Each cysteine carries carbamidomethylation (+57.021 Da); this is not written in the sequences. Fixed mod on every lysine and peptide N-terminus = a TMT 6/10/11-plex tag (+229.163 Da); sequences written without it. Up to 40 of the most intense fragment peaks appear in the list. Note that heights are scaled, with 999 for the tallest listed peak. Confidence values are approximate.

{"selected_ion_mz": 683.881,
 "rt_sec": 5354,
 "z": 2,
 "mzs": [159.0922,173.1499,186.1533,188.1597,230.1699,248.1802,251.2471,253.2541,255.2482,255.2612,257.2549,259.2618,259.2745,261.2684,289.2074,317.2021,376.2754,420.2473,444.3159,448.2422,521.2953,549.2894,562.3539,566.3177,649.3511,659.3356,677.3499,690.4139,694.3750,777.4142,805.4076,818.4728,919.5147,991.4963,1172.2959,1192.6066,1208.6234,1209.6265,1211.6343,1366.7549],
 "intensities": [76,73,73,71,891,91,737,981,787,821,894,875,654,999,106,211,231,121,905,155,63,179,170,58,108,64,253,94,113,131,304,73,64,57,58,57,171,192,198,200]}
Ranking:
* SMTQQWK	99%
Elemental formula: C55[13C]8H101N13[15N]2O16S; Monoisotopic mass: 1365.7481 Da; Explained intensity: 28%; Bond coverage: 6 of 6; From protein: Polypeptide N-acetylgalactosaminyltransferase (MGAL_10B045222, A0A8B6CLX0); Protein's organism: Mytilus galloprovincialis; Precursor neutral mass: 1365.747 Da
Ions assigned: W immonium (159.09), intact tag (230.17), a1 (289.21), b1 (317.20), y1 (376.28), a2 (420.25), b2 (448.24), a3 (521.30), b3 (549.29), y2 (562.35), a4 (649.35), b4-H2O (659.34), b4 (677.35), y3 (690.41), a5 (777.41), b5 (805.41), y4 (818.47), y5 (919.51), parent (1366.75)

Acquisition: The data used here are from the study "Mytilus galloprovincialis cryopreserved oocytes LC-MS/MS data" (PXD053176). The biological source of the sample is Mytilus galloprovincialis. Recorded for this sample: material: oocytes; multiplexed conditions: seawater control, DMSO 1.5 M, ethylene glycol 1.5 M, each cryoprotectant with flash freezing or monitored slow freezing; fraction: 7. The digesting enzyme was trypsin. The peptides were measured on LTQ Orbitrap Elite.